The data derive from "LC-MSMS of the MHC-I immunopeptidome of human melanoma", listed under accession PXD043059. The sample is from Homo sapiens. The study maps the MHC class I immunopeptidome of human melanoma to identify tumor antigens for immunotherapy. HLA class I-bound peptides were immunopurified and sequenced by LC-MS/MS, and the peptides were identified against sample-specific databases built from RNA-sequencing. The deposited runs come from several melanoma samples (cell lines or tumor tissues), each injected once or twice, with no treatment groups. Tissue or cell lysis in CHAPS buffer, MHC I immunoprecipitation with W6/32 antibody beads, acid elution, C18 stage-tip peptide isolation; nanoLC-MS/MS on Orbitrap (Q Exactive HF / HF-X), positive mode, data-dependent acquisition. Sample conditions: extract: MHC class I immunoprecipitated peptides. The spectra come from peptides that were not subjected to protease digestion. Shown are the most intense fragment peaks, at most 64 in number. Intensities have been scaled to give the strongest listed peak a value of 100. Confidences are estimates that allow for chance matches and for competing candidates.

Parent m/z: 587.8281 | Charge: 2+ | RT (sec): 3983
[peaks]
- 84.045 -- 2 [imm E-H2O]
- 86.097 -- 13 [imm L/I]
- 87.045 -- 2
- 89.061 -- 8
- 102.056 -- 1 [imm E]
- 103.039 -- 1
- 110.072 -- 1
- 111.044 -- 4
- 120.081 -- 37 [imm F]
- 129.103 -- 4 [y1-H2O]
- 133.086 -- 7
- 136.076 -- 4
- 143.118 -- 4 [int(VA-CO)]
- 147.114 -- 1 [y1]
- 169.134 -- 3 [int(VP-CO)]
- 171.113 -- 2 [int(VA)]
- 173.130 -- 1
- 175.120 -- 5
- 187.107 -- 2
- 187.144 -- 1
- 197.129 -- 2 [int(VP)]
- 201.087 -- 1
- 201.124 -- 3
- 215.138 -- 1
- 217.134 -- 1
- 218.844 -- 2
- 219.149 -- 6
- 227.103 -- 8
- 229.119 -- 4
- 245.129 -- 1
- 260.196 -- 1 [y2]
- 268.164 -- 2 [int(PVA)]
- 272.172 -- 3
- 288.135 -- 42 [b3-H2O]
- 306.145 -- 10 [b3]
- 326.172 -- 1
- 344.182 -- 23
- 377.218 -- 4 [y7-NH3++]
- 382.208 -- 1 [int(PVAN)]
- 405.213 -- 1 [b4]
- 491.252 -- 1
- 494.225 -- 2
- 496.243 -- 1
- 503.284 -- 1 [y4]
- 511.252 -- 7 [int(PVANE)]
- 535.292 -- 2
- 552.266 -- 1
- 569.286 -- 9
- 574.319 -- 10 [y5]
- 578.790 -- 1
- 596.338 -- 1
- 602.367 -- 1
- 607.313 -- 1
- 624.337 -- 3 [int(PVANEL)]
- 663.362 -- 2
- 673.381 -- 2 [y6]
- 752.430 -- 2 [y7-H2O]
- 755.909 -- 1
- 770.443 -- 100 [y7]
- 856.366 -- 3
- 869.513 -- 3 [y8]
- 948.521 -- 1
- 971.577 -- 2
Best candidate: GTFVPVANELK (prob. 0.99)
Formula: C54H87N13O16
Monoisotopic mass: 1173.6394 Da
Matched intensity: 68%
Bonds covered: 7 of 10
Protein: Unconventional myosin-Id (MYO1D, O94832)
Neutral mass: 1173.642 Da